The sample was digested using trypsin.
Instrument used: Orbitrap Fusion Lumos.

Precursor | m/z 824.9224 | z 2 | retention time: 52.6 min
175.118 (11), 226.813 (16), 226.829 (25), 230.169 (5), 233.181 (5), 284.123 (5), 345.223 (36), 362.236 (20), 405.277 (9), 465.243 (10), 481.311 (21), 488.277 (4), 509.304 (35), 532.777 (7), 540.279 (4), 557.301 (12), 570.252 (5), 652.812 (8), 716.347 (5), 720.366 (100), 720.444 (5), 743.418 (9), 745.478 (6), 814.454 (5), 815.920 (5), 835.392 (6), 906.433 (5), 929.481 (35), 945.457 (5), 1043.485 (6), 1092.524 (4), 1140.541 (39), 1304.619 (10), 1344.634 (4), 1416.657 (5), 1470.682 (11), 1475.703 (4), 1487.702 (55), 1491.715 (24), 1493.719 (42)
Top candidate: [TMTpro]-GFPHADYPDAVR 0.99
Chemical formula: C69[13C]7H110N18[15N]2O21
Theoretical neutral mass: 1647.8330 Da
Mass error: -1.7 ppm
Intensity explained: 61%
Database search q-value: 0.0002
Neutral mass: 1647.830 Da
Order taken from the database: P8-D9, A10-V11
Peak annotations: 175.118 -> y1 +R, 345.223 -> y3 +AV, 557.301 -> y5 +PD, 720.366 -> y6 +Y, 835.392 -> y7 +D, 906.433 -> y8 +A, 1043.485 -> y9 +H, 1140.541 -> y10 +P, 362.236 -> b1 +[TMTpro]-G, 509.304 -> b2 +F, 743.418 -> b4 +PH, 814.454 -> b5 +A, 929.481 -> b6 +D, 465.243 -> b6^2+, 1092.524 -> b7 +Y, 1304.619 -> b9 +PD, 652.812 -> b9^2+, 540.279 -> y5-17, 481.311 -> a2, 815.920 -> prec-18^2+, 284.123 -> int PDA